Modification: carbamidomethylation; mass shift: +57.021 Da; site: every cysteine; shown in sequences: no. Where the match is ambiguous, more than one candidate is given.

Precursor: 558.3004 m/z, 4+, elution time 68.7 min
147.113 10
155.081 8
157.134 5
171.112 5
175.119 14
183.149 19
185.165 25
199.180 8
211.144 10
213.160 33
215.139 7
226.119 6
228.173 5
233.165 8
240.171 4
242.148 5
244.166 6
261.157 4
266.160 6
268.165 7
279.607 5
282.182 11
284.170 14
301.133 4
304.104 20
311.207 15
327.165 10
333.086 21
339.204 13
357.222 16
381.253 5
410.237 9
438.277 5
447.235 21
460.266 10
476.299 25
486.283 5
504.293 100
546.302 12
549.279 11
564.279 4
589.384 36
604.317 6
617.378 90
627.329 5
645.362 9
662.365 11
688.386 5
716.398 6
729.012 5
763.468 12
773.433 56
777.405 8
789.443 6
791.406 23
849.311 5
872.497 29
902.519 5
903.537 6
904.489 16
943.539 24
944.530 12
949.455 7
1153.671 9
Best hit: RVTFLCGDAGPLAVGAVVYHK
Estimated confidence: very high
Modified residues: only the fixed ones; Formula: C101H160N28O27S; Monoisotopic mass: 2229.1728 Da; Explained intensity: 65%; Measured neutral mass: 2229.172 Da; Stretches of unproven order: R1-T3, G7-D8, A9-G10, P11-L12
Ion assignments: y1 = 147.113 | internal GP = 155.081 | internal AV = 171.112 | internal PL-28 = 183.149 | internal PL = 211.144 | internal AGP = 226.119 | internal FL-28 = 233.165 | internal FL = 261.157 | y2-18 = 266.160 | internal GPL = 268.165 | internal PLA = 282.182 | y2 = 284.170 | internal CGD = 333.086 | internal AGPL = 339.204 | b3 = 357.222 | y3 = 447.235 | a4 = 476.299 | b4-18 = 486.283 | b4 = 504.293 | y4 = 546.302 | a5 = 589.384 | b5 = 617.378 | y5 = 645.362 | y6 = 716.398 | y7 = 773.433 | b6 = 777.405 | y8 = 872.497 | y9 = 943.539 | b8 = 949.455 | y11 = 1153.671
Likely also present: VLIEILCTR, 2+, precursor 558.83. Ions: y1 = 175.119 | b2 = 213.160 | y4 = 549.279 | y5 = 662.365 | y6 = 791.406 | y7 = 904.489

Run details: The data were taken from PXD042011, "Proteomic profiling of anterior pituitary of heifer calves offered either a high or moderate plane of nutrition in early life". Sample origin: Bos taurus. Sample details: material: anterior pituitary; time: 21 weeks of age. Cleaved with trypsin. The fragmentation method was HCD, and the measurements were made on Q Exactive HF.